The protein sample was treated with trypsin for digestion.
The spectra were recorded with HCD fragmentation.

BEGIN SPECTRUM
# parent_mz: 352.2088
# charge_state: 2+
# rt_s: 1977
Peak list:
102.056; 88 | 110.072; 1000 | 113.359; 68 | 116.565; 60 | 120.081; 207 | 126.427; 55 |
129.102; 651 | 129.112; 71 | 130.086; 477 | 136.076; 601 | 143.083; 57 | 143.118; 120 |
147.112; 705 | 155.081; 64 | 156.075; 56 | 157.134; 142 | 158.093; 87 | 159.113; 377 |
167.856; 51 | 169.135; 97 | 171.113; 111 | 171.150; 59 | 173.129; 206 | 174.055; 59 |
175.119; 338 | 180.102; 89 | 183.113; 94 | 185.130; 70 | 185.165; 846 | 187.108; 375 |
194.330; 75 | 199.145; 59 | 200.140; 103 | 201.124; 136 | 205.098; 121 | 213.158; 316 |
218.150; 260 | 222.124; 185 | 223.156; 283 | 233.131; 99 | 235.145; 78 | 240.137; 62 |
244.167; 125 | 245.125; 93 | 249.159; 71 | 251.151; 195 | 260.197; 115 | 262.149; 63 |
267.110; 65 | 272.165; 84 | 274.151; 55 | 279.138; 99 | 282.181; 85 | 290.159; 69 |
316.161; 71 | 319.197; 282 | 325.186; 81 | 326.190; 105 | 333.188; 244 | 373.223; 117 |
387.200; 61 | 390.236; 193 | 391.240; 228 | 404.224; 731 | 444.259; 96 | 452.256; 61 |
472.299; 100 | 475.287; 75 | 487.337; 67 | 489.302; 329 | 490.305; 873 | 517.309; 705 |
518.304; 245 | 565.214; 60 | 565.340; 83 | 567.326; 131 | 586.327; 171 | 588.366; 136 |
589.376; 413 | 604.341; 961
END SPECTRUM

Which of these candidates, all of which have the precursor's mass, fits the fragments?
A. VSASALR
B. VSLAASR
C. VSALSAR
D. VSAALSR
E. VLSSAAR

Select B (VSLAASR). Matched b and y fragment ions: 4 for A, 7 for B, 5 for C, 5 for D and 4 for E.

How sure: high, 99%
Annotation:
129.112 R immonium
158.093 y1-NH3
159.113 a2
175.119 y1
187.108 b2
245.125 y2-NH3
262.149 y2
282.181 b3-H2O
316.161 y3-NH3
333.188 y3
387.200 y4-NH3
404.224 y4
517.309 y5
586.327 y6-H2O
604.341 y6